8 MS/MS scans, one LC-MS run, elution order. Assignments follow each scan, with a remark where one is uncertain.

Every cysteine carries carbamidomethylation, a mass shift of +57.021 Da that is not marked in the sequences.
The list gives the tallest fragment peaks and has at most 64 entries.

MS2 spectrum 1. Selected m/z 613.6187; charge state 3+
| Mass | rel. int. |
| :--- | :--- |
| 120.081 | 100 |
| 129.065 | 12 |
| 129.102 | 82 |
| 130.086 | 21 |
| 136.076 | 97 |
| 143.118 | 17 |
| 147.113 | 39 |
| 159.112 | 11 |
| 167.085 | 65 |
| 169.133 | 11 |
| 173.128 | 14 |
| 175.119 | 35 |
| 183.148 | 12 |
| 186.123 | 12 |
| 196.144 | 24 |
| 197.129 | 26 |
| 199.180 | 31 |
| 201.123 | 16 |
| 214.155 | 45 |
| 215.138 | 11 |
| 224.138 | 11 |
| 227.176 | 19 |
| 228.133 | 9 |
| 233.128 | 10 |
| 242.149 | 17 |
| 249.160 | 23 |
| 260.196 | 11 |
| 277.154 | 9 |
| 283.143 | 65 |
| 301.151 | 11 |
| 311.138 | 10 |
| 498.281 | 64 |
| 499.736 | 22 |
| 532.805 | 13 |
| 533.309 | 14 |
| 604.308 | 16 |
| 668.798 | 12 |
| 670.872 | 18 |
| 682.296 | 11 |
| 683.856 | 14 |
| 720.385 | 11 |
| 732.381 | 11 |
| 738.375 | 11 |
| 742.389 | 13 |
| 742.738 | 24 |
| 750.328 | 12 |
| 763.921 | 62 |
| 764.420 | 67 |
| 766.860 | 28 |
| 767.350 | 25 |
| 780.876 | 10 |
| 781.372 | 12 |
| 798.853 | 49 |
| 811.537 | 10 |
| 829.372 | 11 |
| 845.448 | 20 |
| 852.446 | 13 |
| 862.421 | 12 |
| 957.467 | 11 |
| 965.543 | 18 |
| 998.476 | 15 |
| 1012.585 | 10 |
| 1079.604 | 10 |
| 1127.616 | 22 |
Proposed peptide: QIPYTM(+15.99)MKFACFER as its M+1 isotope
Confidence: tentative
Not ruled out: QIPYTMM(+15.99)KFACFER as its M+1 isotope (tentative)
Fragment annotation for the first candidate: 120.081: imm. F | 136.076: imm. Y | 175.119: y1 | 214.155: a2 | 224.138: b2-H2O | 242.149: b2 | 668.798: y10(2+) | 682.296: y5 | 750.328: y11(2+) | 766.860: y12-CH4SO(2+) | 798.853: y12(2+) | 829.372: y6 | 957.467: y7

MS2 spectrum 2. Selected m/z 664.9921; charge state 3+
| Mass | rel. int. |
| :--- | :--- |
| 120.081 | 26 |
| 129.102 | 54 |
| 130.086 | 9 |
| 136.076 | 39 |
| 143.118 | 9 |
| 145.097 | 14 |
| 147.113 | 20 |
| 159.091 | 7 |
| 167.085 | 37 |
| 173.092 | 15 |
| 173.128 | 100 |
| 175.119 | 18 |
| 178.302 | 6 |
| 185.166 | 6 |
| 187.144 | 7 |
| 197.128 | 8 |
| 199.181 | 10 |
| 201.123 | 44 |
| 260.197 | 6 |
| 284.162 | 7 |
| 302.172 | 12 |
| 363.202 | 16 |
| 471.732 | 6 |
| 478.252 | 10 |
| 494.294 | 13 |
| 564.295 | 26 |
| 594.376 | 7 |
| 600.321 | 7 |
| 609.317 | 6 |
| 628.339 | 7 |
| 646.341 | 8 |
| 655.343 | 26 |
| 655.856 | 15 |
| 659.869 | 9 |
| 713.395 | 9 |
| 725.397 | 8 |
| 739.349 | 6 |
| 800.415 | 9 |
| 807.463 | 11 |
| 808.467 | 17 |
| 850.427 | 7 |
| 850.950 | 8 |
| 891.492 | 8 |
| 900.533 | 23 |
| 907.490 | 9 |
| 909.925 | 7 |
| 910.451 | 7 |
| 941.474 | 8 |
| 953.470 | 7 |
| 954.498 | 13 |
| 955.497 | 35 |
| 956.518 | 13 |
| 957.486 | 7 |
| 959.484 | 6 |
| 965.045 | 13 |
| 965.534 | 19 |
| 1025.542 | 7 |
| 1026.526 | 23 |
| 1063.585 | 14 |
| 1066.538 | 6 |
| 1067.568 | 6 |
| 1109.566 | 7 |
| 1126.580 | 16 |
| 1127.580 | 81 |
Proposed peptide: KLEYTICETEPEQPVR as its M+1 isotope
Confidence: tentative
Fragment annotation: 136.076: imm. Y | 175.119: y1 | 363.202: y6(2+) | 478.252: y8(2+) | 628.339: y5 | 725.397: y6 | 955.497: y8 | 1066.538: y9-H2O

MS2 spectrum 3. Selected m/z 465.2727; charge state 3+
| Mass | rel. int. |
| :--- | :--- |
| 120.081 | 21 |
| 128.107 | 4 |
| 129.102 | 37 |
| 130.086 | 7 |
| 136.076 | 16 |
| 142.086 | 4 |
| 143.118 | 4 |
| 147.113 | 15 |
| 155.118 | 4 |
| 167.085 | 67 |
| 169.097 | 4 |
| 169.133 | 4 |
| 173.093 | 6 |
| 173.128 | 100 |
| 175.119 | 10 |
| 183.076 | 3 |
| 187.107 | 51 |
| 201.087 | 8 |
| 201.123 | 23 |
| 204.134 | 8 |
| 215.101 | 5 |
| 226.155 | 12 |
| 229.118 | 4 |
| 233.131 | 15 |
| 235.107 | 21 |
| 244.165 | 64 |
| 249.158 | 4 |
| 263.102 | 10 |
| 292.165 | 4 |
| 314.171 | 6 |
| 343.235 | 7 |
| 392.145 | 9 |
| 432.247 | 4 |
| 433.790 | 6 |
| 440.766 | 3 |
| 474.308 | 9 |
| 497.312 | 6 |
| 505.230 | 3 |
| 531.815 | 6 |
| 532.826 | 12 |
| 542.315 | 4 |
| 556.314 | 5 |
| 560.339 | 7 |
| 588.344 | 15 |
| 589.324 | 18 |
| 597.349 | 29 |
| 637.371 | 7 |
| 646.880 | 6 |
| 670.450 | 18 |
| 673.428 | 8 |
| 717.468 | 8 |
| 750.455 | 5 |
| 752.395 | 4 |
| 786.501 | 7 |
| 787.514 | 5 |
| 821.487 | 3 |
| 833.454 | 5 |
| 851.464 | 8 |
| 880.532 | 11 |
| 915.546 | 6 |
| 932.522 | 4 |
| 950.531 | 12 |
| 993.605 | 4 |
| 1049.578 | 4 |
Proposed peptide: TVEALYKFVVPK
Confidence: firm
Fragment annotation: 120.081: imm. F | 129.102: y1-H2O | 130.086: y1-NH3 | 136.076: imm. Y | 147.113: y1 | 173.093: internal EA-CO | 173.128: a2 | 183.076: internal EA-H2O | 201.087: internal EA | 201.123: b2 | 226.155: y2-H2O | 229.118: internal VE | 244.165: y2 | 292.165: internal YK | 314.171: internal EAL | 343.235: y3 | 432.247: y7-NH3(2+) | 440.766: y7(2+) | 474.308: internal KFVV | 497.312: y8(2+) | 532.826: y9(2+) | 588.344: y10-H2O(2+) | 597.349: y10(2+) | 646.880: y11(2+) | 717.468: y6 | 880.532: y7 | 993.605: y8

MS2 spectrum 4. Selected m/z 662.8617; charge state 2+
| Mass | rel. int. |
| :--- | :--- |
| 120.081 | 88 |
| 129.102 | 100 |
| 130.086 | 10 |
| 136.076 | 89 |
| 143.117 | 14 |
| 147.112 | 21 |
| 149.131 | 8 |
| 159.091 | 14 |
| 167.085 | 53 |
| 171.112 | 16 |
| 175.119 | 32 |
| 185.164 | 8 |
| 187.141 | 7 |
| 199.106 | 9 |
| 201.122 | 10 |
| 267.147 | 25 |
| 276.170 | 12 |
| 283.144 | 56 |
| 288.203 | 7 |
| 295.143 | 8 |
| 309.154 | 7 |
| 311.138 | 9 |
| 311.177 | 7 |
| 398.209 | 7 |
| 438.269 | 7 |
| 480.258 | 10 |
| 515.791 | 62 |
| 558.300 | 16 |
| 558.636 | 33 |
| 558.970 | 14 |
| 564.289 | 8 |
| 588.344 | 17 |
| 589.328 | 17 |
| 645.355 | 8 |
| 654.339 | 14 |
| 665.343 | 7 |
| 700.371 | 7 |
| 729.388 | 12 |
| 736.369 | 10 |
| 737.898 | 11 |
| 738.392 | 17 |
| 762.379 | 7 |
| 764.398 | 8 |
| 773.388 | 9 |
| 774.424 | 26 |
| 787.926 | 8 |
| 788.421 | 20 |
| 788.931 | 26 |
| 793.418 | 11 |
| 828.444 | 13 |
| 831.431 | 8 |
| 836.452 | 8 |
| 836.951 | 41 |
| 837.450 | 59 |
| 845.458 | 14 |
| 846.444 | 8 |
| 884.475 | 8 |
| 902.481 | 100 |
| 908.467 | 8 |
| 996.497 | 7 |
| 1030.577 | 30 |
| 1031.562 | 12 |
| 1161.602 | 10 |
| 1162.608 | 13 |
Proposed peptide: FFKGAWSNVLR
Confidence: firm
Fragment annotation: 120.081: imm. F | 159.091: imm. W | 175.119: y1 | 267.147: a2 | 288.203: y2 | 295.143: b2 | 480.258: b4 | 515.791: y9(2+) | 588.344: y5 | 589.328: y10(2+) | 774.424: y6 | 845.458: y7 | 884.475: y8-H2O | 902.481: y8 | 1030.577: y9

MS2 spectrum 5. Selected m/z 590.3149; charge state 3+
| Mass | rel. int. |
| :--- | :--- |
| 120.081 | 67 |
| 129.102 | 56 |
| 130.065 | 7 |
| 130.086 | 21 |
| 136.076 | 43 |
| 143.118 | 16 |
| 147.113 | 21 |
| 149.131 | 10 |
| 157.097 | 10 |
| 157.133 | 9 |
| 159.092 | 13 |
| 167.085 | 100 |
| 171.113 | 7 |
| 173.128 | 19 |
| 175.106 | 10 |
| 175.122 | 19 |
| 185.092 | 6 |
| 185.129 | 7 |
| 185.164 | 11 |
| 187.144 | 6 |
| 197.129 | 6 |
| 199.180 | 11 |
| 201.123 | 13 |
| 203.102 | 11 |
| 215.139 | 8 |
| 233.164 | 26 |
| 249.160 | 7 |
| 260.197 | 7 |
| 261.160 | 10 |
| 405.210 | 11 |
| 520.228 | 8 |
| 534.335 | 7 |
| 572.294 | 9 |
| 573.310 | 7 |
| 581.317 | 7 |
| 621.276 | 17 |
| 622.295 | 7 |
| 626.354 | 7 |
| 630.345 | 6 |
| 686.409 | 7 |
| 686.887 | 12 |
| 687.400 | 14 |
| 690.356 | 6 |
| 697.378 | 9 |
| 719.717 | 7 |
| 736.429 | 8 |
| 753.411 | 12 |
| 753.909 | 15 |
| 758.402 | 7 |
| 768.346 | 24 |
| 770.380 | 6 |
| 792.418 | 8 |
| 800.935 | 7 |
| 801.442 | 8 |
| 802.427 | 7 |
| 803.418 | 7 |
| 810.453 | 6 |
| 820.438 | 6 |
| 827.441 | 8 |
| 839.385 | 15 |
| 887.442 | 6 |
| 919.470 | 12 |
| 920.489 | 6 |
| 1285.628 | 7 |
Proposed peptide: KETVNSPAIYKFQSR as its M+1 isotope
Confidence: tentative
Fragment annotation: 120.081: imm. F | 136.076: imm. Y | 175.122: y1 | 405.210: b8-H2O(2+) | 753.909: b13(2+) | 810.453: y6-H2O | 820.438: y14(2+) | 827.441: b8

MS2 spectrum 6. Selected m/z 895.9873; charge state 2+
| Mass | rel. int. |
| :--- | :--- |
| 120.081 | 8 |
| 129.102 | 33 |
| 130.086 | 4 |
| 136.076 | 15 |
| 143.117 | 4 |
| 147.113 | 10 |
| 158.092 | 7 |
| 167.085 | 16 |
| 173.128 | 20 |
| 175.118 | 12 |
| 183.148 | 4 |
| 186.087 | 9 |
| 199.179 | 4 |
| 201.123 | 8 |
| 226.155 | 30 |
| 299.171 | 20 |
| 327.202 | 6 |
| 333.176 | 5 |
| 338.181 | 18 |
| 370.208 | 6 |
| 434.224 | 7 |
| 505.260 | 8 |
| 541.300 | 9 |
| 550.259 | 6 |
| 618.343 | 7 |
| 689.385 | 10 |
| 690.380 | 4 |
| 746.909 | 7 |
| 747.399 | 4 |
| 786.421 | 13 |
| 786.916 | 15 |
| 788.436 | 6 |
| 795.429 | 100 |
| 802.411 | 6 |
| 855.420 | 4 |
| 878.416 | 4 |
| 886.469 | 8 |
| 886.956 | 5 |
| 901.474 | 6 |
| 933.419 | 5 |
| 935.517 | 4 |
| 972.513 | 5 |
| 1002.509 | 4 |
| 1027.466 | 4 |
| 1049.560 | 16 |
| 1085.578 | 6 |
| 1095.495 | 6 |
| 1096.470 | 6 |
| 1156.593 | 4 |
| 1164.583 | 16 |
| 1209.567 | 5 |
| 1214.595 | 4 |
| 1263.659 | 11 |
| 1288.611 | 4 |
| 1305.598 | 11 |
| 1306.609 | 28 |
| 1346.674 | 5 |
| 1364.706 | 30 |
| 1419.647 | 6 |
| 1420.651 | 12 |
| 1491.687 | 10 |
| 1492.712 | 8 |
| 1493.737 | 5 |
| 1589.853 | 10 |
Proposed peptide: TVPKTVDNFVALATGEK as its M+1 isotope
Confidence: firm
Fragment annotation: 120.081: imm. F | 129.102: y1-H2O | 130.086: y1-NH3 | 147.113: y1 | 173.128: a2 | 201.123: b2 | 226.155: internal PK | 327.202: internal PKT | 333.176: y3 | 434.224: y4 | 505.260: y5 | 541.300: internal PKTVD | 618.343: y6 | 689.385: y7 | 746.909: y14(2+) | 786.421: y15-H2O(2+) | 786.916: y15-NH3(2+) | 795.429: y15(2+) | 886.469: prec-H2O(2+) | 935.517: y9 | 1049.560: y10 | 1164.583: y11 | 1263.659: y12 | 1346.674: y13-H2O | 1364.706: y13 | 1589.853: y15

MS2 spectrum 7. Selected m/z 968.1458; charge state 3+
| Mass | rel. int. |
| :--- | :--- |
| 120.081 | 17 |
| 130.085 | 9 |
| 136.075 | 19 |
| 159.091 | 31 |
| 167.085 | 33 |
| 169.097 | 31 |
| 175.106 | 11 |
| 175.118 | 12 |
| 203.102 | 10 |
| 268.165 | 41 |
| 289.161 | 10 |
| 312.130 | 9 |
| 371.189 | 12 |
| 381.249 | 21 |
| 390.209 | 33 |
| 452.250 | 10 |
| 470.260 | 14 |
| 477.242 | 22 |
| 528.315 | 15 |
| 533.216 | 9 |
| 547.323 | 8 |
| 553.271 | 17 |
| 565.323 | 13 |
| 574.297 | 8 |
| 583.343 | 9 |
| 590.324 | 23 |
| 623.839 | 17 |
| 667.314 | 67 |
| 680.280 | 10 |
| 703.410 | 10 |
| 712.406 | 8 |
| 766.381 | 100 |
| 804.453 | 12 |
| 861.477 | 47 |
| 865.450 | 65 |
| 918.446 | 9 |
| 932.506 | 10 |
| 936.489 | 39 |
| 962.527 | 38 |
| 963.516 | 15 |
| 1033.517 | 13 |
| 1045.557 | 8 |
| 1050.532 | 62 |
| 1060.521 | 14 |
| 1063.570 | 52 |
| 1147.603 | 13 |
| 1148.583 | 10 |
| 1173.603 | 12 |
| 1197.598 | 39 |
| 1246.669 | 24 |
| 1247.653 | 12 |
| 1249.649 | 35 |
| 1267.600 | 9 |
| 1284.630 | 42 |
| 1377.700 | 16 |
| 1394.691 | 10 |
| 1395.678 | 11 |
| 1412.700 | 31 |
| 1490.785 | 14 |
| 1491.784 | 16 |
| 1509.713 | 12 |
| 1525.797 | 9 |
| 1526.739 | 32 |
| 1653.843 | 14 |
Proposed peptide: TMPAVIFWQWVNQSFN(+0.98)ALVNYTNR as its M+2 isotope
Confidence: speculative
Not ruled out: TMPAVIFWQWVN(+0.98)QSFNALVNYTNR as its M+2 isotope (speculative); TMPAVIFWQWVNQSFNALVNYTNR as its M+3 isotope (speculative); TMPAVIFWQWVNQ(+0.98)SFNALVNYTNR as its M+2 isotope (speculative)
Fragment annotation for the first candidate: 120.081: imm. F | 136.075: imm. Y | 159.091: imm. W | 175.118: y1 | 268.165: internal PAV | 289.161: y2 | 381.249: internal PAVI | 390.209: y3 | 528.315: internal PAVIF | 553.271: y4 | 667.314: y5 | 766.381: y6

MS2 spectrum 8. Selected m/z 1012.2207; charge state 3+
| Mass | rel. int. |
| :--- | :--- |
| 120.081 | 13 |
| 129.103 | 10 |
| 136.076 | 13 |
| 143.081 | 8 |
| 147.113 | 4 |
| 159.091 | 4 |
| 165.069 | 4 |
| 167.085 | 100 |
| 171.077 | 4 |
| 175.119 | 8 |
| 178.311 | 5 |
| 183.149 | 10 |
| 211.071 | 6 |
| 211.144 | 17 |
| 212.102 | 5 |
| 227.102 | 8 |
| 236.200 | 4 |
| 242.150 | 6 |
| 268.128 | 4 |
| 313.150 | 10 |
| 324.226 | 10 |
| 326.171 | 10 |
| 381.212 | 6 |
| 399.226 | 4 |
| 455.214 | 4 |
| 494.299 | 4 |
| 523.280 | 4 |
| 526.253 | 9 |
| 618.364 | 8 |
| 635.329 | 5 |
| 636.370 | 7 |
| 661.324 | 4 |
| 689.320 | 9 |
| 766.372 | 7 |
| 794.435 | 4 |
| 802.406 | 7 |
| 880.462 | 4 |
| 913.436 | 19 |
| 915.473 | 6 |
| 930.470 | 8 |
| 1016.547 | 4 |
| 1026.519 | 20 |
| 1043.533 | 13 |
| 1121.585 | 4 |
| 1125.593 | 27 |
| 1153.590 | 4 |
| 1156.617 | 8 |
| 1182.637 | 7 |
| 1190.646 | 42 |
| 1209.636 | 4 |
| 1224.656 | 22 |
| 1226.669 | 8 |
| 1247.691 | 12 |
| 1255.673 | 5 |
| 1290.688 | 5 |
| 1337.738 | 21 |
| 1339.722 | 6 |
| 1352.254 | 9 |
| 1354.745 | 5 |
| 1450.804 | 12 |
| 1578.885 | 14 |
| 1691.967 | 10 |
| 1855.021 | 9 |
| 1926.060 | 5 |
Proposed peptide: AASTPLLPEVEAYLQLLVVIFMMNSKR as its M+1 isotope
Confidence: firm
Fragment annotation: 120.081: imm. F | 136.076: imm. Y | 143.081: b2 | 175.119: y1 | 183.149: internal PL-CO | 211.144: internal PL | 212.102: b3-H2O | 227.102: internal PE | 242.150: internal LQ | 313.150: b4-H2O | 324.226: internal PLL | 326.171: internal PEV | 399.226: internal STPL | 455.214: internal PEVE | 523.280: b6-H2O | 526.253: internal PEVEA | 635.329: y5 | 636.370: b7-H2O | 766.372: y6 | 913.436: y7 | 1026.519: y8 | 1125.593: y9 | 1190.646: y20(2+) | 1224.656: y10 | 1337.738: y11 | 1352.254: y23(2+) | 1578.885: y13 | 1691.967: y14 | 1855.021: y15 | 1926.060: y16

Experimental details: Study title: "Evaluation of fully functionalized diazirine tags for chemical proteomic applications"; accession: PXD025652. The sample was sourced from Homo sapiens. Digestion enzyme: trypsin. Run on Orbitrap Fusion Lumos, fragmented with HCD.